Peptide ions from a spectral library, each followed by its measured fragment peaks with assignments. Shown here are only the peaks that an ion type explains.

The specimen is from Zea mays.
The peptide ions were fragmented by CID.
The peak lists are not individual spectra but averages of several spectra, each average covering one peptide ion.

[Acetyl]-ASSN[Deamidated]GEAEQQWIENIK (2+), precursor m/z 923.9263
mz 302.096 intensity 1655 = int N[Deamidated]GE
mz 357.169 intensity 1722 = int IEN
mz 374.234 intensity 2544 = y3
mz 386.165 intensity 1615 = int EQQ
mz 460.158 intensity 4709 = b5
mz 503.273 intensity 6108 = y4
mz 571.184 intensity 2920 = b6-H2O
mz 589.200 intensity 7377 = b6
mz 616.357 intensity 9999 = y5
mz 780.357 intensity 2556 = y13++
mz 802.433 intensity 4819 = y6
mz 823.875 intensity 3916 = y14++
mz 858.381 intensity 2759 = y15-H2O++
mz 867.391 intensity 2490 = y15++
mz 867.894 intensity 3325 = y15++ isotope
mz 930.496 intensity 5585 = y7
mz 1187.585 intensity 3715 = y9
mz 1241.598 intensity 3027 = y10-NH3
Estimated confidence: very strong